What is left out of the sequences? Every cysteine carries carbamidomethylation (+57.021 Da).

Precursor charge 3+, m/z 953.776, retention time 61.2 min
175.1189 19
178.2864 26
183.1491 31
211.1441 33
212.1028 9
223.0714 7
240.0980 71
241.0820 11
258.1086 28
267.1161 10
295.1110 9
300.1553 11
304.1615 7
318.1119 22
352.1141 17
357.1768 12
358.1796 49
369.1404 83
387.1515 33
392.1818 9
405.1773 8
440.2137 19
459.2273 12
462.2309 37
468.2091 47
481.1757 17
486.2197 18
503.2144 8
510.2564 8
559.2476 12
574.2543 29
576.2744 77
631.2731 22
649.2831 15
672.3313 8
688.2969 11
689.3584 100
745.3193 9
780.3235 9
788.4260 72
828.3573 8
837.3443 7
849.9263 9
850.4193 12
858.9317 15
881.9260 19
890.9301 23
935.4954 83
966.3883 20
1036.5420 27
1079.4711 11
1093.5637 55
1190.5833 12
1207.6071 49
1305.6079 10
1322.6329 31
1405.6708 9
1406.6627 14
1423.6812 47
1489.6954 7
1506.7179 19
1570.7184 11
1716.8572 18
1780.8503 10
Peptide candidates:
1. EQEVYMGEIPLM[Oxidation]TDNGTFVINGTER: near certain
Modified residues: oxidation on M12
Calculated mass: 2858.3103 Da
Share of listed intensity explained: 91%
Backbone bonds with an ion: 21 of 24
Protein's organism: Escherichia coli
Observed mass: 2858.306 Da
Order not fixed by the main ion series: E1-Q2, P10-L11, G22-T23
Annotation:
175.12,y1
183.15,int IP-28
211.14,int IP
240.10,b2-18
241.08,b2-17
258.11,b2
267.12,int YM-28
295.11,int YM
300.16,int GEI
304.16,y2
318.11,int MGE
357.18,int QEV
358.18,int PLM[Oxidation]
369.14,b3-18
387.15,b3
392.18,int EVY
459.23,int PLM[Oxidation]T
462.23,y4
468.21,b4-18
481.18,int YMGE
486.22,b4
510.26,y9-17^2
559.25,y5-17
574.25,int PLM[Oxidation]TD
576.27,y5
631.27,b5-18
649.28,b5
672.33,y6-17
688.30,int PLM[Oxidation]TDN
689.36,y6
780.32,b6
788.43,y7
837.34,b7
858.93,y16-64^2
881.93,y16-18^2
890.93,y16^2
935.50,y8
966.39,b8
1036.54,y9
1079.47,b9
1093.56,y10
1190.58,y11-17
1207.61,y11
1305.61,y12-17
1322.63,y12
1405.67,y13-18
1406.66,y13-17
1423.68,y13
1506.72,y14-64
1570.72,y14
1716.86,y16-64
1780.85,y16

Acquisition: Organism(s): Escherichia coli. Experimental condition: run type: fraction series; strain: K12; material: affinity pull-down eluate from cell lysate; genotype: SPA-tagged nusG; treatment: anti-FLAG pull-down, bait NusG; extract: sulfo-SDA crosslinked tryptic peptides, peptide size exclusion fraction; fraction: SEC fraction 07. The proteins underwent trypsin digestion. Spectra from Orbitrap Fusion Lumos.